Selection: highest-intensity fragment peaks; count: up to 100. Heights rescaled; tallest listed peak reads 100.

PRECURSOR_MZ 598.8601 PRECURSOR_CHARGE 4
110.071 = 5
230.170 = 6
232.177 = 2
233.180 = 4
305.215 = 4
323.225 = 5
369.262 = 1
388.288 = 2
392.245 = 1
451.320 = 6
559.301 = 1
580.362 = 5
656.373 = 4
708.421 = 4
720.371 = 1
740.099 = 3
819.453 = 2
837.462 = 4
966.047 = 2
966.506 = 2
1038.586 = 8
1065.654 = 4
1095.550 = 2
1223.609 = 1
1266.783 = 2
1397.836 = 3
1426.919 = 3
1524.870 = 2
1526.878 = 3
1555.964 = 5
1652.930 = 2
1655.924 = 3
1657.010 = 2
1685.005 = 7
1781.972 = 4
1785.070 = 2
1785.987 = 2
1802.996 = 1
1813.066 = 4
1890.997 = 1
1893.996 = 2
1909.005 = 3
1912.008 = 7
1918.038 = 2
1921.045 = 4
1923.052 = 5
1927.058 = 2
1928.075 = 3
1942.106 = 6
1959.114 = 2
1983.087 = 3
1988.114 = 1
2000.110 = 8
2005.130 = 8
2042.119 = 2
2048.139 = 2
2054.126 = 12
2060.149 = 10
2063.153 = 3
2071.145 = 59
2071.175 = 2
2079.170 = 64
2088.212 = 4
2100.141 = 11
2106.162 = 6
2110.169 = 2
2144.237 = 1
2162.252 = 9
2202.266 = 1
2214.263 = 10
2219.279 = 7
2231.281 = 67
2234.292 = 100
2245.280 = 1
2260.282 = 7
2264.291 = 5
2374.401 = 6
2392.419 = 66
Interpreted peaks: {"451.320": "y1+", "580.362": "y2+", "708.421": "y3+", "837.462": "y4+", "966.506": "y5+", "1095.550": "y6+", "1223.609": "y7+", "1655.924": "y8+", "369.262": "b1++", "1426.919": "b4+", "1555.964": "b5+", "1685.005": "b6+", "1813.066": "b7+", "1942.106": "b8+", "819.453": "y4-H2O+", "1657.010": "a6+", "1785.070": "a7+", "2392.419": "prec+", "305.215": "intact tag"}
Candidate: [TMTpro]-K[TMTpro]K[TMTpro]QEEEQEK[TMTpro]
Probability: 0.90
Elemental formula: C80[13C]28H182N18[15N]8O32
Monoisotopic mass: 2391.4116 Da
Precursor error: -0.1 ppm
Intensity explained: 20%
Cleavages seen: 8 of 8
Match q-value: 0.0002
Protein match: RNA polymerase-associated protein RTF1 homolog (Rtf1, A0A8I6AGX2)
Protein positions: 246-254
Species: Rattus norvegicus

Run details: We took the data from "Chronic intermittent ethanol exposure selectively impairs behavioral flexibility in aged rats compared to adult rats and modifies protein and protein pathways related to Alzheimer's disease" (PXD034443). Sample from Rattus norvegicus. Recorded for this sample: material: hippocampus; time: aged (70 weeks old at start); tmt mix: ethanol gavage and water gavage rats; fraction: 7. The peptides come from proteins digested with trypsin. What were the spectra measured on? Q Exactive HF.